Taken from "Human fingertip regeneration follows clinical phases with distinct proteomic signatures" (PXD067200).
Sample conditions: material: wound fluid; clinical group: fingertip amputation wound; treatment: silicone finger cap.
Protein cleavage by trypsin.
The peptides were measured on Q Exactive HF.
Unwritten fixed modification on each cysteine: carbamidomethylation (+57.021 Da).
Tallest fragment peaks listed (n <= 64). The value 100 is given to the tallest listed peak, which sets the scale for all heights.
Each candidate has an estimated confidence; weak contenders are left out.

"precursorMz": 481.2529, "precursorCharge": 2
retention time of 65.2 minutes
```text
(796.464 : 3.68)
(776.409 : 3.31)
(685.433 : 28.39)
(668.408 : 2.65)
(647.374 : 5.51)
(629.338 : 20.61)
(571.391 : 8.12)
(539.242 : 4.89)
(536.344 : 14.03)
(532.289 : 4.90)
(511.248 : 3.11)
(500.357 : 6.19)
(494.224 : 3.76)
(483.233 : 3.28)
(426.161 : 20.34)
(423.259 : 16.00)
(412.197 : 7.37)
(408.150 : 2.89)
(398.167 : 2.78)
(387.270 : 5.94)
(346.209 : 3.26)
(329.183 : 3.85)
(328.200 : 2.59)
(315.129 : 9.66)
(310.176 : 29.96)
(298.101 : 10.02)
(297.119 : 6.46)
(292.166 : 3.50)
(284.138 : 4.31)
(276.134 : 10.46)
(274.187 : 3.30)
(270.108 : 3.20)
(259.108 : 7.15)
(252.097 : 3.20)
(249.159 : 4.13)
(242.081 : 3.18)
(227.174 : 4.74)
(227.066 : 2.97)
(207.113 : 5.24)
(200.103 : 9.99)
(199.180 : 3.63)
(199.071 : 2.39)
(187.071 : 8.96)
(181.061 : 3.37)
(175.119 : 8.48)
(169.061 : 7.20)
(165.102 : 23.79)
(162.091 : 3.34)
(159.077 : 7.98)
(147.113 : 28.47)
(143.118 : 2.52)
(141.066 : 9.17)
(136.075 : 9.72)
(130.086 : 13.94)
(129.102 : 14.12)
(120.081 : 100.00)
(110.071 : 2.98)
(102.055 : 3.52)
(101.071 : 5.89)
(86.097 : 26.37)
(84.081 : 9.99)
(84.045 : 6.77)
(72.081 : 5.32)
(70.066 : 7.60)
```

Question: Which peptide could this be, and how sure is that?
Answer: {"[Gln->pyro-Glu]-QDAQILYK": "very strong"}

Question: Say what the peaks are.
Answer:
m/z 84.045: a1
m/z 84.081: imm(K-NH3)
m/z 86.097: imm(L/I)
m/z 101.071: imm(Q)
m/z 129.102: y1-H2O
m/z 130.086: y1-NH3
m/z 136.075: imm(Y)
m/z 147.113: y1
m/z 199.071: a2
m/z 227.066: b2
m/z 270.108: a3
m/z 292.166: y2-H2O
m/z 298.101: b3
m/z 310.176: y2
m/z 315.129: internal-DAQ
m/z 398.167: a4
m/z 408.150: b4-H2O
m/z 423.259: y3
m/z 426.161: b4
m/z 511.248: a5
m/z 536.344: y4
m/z 539.242: b5
m/z 647.374: y5-NH3
Probable co-eluting peptide: FQNALLVR [z=2] - y1 175.119, y2 274.187, b2 276.134, y3 387.270, y4 500.357, y5 571.391, y6 685.433